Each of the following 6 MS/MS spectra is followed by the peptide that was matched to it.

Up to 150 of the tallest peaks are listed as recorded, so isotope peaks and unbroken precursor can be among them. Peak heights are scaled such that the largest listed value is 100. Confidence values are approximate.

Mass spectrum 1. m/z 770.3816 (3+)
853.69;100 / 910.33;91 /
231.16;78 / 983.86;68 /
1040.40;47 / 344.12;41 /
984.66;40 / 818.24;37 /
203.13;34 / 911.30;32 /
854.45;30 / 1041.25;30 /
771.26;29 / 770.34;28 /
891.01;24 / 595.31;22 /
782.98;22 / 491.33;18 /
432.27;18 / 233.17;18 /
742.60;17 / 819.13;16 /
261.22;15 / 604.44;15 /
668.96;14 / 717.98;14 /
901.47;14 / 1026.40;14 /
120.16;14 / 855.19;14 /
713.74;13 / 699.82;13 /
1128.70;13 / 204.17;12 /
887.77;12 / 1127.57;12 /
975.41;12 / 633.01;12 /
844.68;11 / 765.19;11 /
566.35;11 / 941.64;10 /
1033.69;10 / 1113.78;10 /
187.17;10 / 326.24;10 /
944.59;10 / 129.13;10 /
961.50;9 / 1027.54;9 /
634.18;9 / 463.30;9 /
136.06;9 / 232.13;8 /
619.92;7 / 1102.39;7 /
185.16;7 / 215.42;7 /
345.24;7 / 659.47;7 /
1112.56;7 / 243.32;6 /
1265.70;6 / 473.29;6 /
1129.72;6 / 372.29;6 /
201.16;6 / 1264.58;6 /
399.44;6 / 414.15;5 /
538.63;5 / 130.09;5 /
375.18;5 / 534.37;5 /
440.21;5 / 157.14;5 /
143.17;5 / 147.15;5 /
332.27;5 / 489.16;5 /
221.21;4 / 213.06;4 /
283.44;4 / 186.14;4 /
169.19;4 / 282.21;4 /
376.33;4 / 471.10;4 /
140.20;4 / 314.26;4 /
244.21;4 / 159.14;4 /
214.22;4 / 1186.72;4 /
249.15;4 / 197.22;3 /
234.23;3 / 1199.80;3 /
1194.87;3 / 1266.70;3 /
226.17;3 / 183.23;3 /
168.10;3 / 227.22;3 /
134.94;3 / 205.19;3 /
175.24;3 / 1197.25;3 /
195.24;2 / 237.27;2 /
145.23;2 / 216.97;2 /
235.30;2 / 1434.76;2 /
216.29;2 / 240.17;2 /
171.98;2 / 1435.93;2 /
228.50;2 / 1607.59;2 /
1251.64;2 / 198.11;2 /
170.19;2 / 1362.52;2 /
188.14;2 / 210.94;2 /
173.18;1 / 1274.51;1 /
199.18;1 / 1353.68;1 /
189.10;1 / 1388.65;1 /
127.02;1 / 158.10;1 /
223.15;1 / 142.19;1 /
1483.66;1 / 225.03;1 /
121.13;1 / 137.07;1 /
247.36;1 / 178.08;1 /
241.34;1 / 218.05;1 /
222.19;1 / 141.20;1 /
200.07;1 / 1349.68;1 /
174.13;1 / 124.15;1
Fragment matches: 147.15 [y1], 204.17 [y2], 432.27 [y3], 595.31 [y4], 1026.40 [y8], 1127.57 [y9], 1264.58 [y10], 633.01 [y10^2+], 1434.76 [y12], 717.98 [y12^2+], 818.24 [y14^2+], 853.69 [y15^2+], 910.33 [y16^2+], 983.86 [y17^2+], 1040.40 [y18^2+], 231.16 [b2], 344.12 [b3], 491.33 [b4], 604.44 [b5], 129.13 [y1-18], 187.17 [y2-17], 844.68 [y15-18^2+], 213.06 [b2-18], 326.24 [b3-18], 1265.70 [b12-18], 203.13 [a2], 463.30 [a4], 120.16 [F immonium], 136.06 [Y immonium], 1027.54 [y8 isotope], 1266.70 [b12-18 isotope], 1435.93 [y12 isotope]
Leading candidate: TELFIAAEGIHTGQFVYC[+125.0477]GK
Confidence: 90%
Other possibilities: none found
Source protein: Large ribosomal subunit protein uL2 (RPL8, P62917)

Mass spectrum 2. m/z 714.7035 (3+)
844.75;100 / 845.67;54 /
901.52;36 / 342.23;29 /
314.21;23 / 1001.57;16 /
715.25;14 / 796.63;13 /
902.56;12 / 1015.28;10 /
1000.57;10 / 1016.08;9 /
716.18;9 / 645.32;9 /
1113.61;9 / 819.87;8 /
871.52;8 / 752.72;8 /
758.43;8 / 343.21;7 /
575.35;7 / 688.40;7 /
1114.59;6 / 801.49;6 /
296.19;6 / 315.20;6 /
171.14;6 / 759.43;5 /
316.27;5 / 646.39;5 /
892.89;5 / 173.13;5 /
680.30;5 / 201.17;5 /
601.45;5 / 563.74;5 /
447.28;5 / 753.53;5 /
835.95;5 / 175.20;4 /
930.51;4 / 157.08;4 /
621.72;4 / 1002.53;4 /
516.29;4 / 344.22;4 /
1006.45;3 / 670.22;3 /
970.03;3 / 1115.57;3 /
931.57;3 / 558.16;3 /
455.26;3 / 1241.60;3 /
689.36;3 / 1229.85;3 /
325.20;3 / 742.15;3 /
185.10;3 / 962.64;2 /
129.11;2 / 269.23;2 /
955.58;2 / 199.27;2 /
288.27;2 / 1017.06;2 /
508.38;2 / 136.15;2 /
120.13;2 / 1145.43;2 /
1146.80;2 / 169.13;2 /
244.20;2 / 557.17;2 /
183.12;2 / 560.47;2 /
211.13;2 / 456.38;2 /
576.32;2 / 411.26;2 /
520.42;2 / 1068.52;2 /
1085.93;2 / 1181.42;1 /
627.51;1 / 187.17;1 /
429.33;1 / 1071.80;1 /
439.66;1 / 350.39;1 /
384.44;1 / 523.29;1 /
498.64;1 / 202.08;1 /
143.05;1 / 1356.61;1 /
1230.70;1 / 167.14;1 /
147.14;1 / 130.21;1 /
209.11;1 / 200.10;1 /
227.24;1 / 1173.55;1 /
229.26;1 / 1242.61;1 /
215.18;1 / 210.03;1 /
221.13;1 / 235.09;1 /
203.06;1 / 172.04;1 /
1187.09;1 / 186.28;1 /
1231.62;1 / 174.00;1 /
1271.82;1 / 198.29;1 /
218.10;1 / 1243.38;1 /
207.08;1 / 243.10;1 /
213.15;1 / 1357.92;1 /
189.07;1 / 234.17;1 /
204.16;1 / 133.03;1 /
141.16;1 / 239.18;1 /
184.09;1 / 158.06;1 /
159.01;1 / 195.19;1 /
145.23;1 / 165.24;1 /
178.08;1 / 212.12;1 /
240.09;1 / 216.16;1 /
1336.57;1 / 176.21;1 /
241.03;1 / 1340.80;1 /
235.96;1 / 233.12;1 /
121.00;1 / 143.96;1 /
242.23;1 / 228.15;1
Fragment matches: 175.20 [y1], 288.27 [y2], 516.29 [y3], 645.32 [y4], 758.43 [y5], 871.52 [y6], 1000.57 [y7], 1113.61 [y8], 844.75 [y13^2+], 1015.28 [y15^2+], 342.23 [b2], 455.26 [b3], 314.21 [a2], 1001.57 [a8], 1114.59 [y8 isotope]
Leading candidate: LC[+125.0477]LPSFDKLELLEC[+125.0477]IR
Confidence: 90%
Other possibilities: none found
Source protein: Branched-chain-amino-acid aminotransferase, mitochondrial (BCAT2, O15382)

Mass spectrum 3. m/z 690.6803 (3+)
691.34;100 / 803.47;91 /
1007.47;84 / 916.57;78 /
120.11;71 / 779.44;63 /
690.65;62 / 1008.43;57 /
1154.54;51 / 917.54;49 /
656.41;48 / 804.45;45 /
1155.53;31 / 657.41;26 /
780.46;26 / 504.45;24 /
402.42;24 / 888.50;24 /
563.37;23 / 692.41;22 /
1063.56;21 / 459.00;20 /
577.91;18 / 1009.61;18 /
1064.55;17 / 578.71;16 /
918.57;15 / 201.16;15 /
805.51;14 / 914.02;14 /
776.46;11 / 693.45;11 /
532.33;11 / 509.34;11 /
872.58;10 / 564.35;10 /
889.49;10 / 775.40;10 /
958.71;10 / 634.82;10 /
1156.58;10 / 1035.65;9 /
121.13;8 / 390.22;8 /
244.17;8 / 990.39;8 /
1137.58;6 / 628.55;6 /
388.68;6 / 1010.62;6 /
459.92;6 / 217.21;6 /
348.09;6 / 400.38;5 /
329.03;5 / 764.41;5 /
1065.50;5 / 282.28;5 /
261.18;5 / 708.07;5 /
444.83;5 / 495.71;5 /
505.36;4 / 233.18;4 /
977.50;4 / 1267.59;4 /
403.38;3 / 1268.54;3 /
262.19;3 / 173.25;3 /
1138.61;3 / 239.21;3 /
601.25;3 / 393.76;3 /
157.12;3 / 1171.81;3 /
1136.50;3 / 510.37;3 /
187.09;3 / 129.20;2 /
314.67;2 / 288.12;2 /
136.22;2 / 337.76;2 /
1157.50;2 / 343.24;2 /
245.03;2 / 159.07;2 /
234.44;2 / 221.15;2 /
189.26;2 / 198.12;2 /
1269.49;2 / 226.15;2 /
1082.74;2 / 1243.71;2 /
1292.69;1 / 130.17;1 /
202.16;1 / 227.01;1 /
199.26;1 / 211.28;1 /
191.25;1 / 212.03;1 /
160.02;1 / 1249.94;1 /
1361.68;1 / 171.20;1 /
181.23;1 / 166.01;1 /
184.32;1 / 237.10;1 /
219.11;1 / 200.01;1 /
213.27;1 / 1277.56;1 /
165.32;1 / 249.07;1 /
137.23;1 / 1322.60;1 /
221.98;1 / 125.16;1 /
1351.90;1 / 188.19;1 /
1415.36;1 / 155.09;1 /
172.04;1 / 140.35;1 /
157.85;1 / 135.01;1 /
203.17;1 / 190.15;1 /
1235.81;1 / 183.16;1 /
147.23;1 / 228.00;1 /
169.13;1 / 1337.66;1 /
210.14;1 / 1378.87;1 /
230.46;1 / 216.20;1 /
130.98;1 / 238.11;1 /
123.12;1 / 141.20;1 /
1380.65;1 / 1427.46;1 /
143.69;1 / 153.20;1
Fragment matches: 244.17 [y2], 400.38 [y3], 563.37 [y4], 282.28 [y4^2+], 779.44 [y6], 390.22 [y6^2+], 1007.47 [y7], 504.45 [y7^2+], 1154.54 [y8], 577.91 [y8^2+], 1267.59 [y9], 708.07 [y10^2+], 509.34 [b5], 656.41 [b6], 803.47 [b7], 402.42 [b7^2+], 916.57 [b8], 459.00 [b8^2+], 1063.56 [b9], 532.33 [b9^2+], 914.02 [b14^2+], 990.39 [y7-17], 1137.58 [y8-17], 120.11 [F immonium], 136.22 [Y immonium], 510.37 [b5 isotope], 564.35 [y4 isotope], 657.41 [b6 isotope], 780.46 [y6 isotope], 804.45 [b7 isotope], 917.54 [b8 isotope], 1008.43 [y7 isotope], 1064.55 [b9 isotope], 1138.61 [y8-17 isotope], 1155.53 [y8 isotope], 1268.54 [y9 isotope]
Leading candidate: RPPSAFFLFC[+125.0477]SEYRPK
Confidence: 90%
Other possibilities: none found
Source protein: High mobility group protein B1 (HMGB1, P09429)

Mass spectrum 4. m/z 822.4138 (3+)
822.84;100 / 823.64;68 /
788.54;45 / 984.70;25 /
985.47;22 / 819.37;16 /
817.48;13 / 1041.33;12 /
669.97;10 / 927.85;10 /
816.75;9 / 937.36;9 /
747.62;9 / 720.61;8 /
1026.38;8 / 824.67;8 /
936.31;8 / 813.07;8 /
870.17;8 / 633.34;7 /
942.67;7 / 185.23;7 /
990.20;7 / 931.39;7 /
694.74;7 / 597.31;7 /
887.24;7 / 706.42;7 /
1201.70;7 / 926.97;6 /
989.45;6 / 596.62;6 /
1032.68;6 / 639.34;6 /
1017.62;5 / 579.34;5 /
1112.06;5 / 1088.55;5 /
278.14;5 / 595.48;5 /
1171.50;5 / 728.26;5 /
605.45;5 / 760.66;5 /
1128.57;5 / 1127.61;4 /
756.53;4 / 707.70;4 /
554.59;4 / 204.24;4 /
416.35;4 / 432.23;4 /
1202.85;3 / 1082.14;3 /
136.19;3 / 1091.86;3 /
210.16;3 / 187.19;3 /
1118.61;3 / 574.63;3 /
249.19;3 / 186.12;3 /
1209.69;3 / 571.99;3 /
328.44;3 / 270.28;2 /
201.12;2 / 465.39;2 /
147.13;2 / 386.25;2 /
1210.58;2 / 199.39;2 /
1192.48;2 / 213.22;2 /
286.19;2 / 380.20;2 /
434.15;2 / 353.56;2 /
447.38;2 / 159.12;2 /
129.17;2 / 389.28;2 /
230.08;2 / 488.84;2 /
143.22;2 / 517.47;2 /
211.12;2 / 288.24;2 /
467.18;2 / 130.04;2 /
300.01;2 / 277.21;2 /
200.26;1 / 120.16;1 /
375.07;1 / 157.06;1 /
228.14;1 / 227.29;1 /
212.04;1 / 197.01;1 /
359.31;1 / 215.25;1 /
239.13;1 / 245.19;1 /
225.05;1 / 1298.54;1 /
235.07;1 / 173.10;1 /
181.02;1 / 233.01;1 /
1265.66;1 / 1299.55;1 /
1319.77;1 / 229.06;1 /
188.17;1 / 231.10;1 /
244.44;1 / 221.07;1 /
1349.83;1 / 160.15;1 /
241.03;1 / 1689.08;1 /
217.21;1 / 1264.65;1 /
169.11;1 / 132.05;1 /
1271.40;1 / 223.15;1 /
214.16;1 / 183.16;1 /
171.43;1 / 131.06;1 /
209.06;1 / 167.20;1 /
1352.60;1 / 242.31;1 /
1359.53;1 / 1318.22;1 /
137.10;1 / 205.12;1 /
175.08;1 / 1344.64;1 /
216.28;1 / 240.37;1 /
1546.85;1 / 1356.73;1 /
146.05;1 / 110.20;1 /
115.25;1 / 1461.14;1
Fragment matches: 147.13 [y1], 204.24 [y2], 432.23 [y3], 595.48 [y4], 1026.38 [y8], 1127.61 [y9], 760.66 [b6], 1088.55 [b10], 1201.70 [b11], 669.97 [b12^2+], 720.61 [b13^2+], 813.07 [b15^2+], 936.31 [b17^2+], 1017.62 [b18^2+], 187.19 [y2-17], 926.97 [b17-18^2+], 230.08 [a2], 359.31 [a3], 816.75 [p-18^3+], 120.16 [F immonium], 136.19 [Y immonium], 1202.85 [b11 isotope]
Leading candidate: RTELFIAAEGIHTGQFVYC[+125.0477]GK
Confidence: 90%
Other possibilities: none found
Source protein: Large ribosomal subunit protein uL2 (RPL8, P62917)

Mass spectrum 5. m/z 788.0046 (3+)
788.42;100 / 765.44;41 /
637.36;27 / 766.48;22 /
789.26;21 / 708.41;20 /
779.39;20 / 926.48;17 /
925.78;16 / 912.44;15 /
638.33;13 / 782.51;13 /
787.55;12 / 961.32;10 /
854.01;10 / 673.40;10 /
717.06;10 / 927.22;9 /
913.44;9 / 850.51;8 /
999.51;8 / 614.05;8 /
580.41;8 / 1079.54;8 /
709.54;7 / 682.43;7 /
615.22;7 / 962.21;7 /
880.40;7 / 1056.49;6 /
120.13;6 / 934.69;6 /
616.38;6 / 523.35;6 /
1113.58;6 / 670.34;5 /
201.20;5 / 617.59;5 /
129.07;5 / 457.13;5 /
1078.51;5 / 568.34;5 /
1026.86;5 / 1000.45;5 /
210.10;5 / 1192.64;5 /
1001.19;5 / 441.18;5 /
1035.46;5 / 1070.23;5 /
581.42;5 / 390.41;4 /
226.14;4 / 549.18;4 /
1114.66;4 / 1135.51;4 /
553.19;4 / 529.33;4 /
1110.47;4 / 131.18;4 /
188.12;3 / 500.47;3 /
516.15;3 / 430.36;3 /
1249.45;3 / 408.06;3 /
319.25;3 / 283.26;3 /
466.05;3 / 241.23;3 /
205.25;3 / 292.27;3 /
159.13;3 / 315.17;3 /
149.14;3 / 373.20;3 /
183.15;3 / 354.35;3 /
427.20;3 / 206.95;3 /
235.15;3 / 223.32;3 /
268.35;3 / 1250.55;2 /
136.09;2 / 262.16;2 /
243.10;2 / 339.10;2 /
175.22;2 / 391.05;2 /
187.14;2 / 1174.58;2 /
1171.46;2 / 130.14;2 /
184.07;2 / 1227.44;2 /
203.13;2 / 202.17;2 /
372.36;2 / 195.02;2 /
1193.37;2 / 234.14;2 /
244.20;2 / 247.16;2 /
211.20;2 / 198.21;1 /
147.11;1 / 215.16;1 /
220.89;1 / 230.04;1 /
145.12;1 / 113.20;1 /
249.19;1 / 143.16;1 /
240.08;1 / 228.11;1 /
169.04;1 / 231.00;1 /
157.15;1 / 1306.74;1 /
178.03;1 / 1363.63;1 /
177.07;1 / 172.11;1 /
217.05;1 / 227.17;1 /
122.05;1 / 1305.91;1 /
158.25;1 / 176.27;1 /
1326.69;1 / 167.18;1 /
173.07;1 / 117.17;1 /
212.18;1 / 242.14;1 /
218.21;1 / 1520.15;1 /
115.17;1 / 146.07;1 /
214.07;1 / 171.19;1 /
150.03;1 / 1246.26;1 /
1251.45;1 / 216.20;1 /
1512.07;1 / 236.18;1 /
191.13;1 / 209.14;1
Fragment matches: 175.22 [y1], 319.25 [y3], 523.35 [y5], 580.41 [y6], 637.36 [y7], 708.41 [y8], 765.44 [y9], 912.44 [y10], 999.51 [y11], 1056.49 [y12], 1113.58 [y13], 145.12 [b2], 373.20 [b6], 529.33 [b7], 850.51 [b10], 1078.51 [b11], 1135.51 [b12], 568.34 [b12^2+], 1192.64 [b13], 1363.63 [b16], 682.43 [b16^2+], 157.15 [y1-18], 673.40 [b16-18^2+], 717.06 [b17-18^2+], 117.17 [a2], 120.13 [F immonium], 638.33 [y7 isotope], 709.54 [y8 isotope], 766.48 [y9 isotope], 913.44 [y10 isotope], 1000.45 [y11 isotope], 1114.66 [y13 isotope]
Leading candidate: SGGGGGRFSSC[+125.0477]GGGGGSFGAGGGFGSR
Confidence: 90%
Other possibilities: none found
Source protein: Keratin, type II cytoskeletal 1 (KRT1, P04264)

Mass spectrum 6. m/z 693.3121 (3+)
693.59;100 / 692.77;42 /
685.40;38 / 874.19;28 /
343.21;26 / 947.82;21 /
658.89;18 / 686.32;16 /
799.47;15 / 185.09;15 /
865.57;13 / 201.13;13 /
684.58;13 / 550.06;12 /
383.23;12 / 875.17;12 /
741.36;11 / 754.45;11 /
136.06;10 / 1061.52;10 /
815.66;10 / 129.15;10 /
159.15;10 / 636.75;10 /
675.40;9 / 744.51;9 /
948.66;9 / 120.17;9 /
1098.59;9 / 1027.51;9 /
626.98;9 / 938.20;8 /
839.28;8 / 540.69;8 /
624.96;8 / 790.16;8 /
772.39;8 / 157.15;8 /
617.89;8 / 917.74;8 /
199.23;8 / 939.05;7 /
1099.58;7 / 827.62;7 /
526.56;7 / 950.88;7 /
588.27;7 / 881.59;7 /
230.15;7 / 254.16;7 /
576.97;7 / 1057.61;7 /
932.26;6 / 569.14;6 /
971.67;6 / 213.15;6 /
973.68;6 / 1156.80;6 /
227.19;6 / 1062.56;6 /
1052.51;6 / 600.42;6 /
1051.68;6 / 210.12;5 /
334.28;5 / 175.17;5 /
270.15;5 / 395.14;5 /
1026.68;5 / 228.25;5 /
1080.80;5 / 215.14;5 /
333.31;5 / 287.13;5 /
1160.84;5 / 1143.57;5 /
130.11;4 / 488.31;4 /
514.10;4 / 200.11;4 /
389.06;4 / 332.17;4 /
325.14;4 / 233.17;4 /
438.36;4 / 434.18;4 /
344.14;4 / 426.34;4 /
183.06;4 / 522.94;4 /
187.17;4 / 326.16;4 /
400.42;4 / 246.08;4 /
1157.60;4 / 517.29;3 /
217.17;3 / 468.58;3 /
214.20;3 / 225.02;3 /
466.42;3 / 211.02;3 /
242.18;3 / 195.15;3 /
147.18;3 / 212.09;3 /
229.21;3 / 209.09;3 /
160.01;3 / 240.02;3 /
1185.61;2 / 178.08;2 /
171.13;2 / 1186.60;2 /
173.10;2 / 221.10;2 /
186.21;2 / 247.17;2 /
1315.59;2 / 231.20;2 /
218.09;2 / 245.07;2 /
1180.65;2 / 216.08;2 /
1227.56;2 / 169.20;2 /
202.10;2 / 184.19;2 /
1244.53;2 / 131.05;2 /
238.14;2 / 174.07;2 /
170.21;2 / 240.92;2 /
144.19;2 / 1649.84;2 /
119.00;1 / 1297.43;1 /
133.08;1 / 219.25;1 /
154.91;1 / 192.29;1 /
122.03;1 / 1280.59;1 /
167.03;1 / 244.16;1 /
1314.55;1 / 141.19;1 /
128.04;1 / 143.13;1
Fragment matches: 175.17 [y1], 588.27 [y4], 685.40 [y5], 343.21 [y5^2+], 799.47 [y6], 400.42 [y6^2+], 1027.51 [y7], 1098.59 [y8], 550.06 [y8^2+], 1227.56 [y9], 1314.55 [y10], 1649.84 [y13], 874.19 [y14^2+], 947.82 [y15^2+], 185.09 [b2], 332.17 [b3], 333.31 [b6^2+], 426.34 [b8^2+], 1051.68 [b10], 526.56 [b10^2+], 120.17 [F immonium], 686.32 [y5 isotope], 1099.58 [y8 isotope]
Leading candidate: SPFPVHVSEAC[+125.0477]NPNAC[+125.0477]R
Confidence: 90%
Other possibilities: none found
Source protein: Filamin-C (FLNC, Q14315)

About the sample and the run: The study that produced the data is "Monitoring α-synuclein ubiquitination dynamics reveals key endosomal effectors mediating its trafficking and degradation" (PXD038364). Organism of origin: Homo sapiens. The study asks how newly ubiquitinated alpha-synuclein is trafficked and degraded, using a fluorescence complementation assay in living cells. Alpha-synuclein immunoprecipitates from HEK293 cells co-expressing alpha-synuclein with wild-type or conjugation-deficient (deltaGG) ubiquitin were analysed by label-free LC-MS/MS to find interacting proteins and ubiquitin chain types. The protease here was trypsin. Fragment masses are of low resolution, good to about 0.5 m/z.